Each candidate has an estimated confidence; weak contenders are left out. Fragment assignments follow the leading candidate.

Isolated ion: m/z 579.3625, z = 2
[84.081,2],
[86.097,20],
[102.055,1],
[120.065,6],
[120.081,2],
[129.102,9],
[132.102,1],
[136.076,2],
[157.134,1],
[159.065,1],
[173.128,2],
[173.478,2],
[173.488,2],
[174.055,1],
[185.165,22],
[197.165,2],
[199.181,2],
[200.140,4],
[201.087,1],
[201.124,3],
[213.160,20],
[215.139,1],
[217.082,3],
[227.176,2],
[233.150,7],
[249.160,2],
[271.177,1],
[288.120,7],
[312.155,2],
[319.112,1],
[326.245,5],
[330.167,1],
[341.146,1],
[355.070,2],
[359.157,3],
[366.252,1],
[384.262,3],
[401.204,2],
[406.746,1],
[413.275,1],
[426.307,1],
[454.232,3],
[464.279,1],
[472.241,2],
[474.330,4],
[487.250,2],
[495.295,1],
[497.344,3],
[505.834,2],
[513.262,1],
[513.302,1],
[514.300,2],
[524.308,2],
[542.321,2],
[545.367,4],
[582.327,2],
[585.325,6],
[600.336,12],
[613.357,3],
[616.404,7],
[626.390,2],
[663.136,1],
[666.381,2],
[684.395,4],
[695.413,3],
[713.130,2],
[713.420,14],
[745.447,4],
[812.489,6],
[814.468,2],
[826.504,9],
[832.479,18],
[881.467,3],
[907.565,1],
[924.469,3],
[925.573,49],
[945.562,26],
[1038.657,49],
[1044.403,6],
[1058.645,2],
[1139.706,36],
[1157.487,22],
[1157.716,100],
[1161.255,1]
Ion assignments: y1 +T at 120.065; y2 +L at 233.150; y4 +KI at 474.330; y5 +A at 545.367; y6 +A at 616.404; y7 +E at 745.447; y8 +S at 832.479; y9 +L at 945.562; y10 +L at 1058.645; b2 +VL at 213.160; b3 +L at 326.245; b4 +S at 413.275; b5 +E at 542.321; b6 +A at 613.357; b7 +A at 684.395; b8 +K at 812.489; b8^2 at 406.746; b9 +I at 925.573; b10 +L at 1038.657; y1-H2O at 102.055; y2-H2O at 215.139; y8-H2O at 814.468; y9-H2O^2 at 464.279; b5-H2O at 524.308; b7-H2O at 666.381; b9-H2O at 907.565; a2 at 185.165; parent at 1157.716; LS-CO internal at 173.128; LL-CO internal at 199.181; AK internal at 200.140; EA internal at 201.087; LS internal at 201.124; SE internal at 217.082; LL internal at 227.176; AAK internal at 271.177; SEA internal at 288.120; LSE-H2O internal at 312.155; LSE internal at 330.167; SEAA internal at 359.157; AAKI internal at 384.262; LSEA internal at 401.204; AKIL internal at 426.307; immonium K-NH3 at 84.081; immonium L/I at 86.097
Top hit: VLLSEAAKILT (0.99)
Modified residues: none; Theoretical neutral mass: 1156.7067 Da; Precursor error: +3.2 ppm; Matched intensity: 71%; Bond coverage: 10 of 10; Order taken from the database: none

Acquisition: In terms of species, the sample is from Homo sapiens. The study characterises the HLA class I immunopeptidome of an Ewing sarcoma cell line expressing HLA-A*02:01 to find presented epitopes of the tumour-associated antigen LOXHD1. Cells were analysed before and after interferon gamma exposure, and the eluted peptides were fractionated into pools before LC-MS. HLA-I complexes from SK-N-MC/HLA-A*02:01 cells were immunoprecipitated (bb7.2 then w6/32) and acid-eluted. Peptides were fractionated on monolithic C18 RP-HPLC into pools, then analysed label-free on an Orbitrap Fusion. The peptides under study were measured in the absence of a protease digestion step. Measured on Orbitrap Fusion.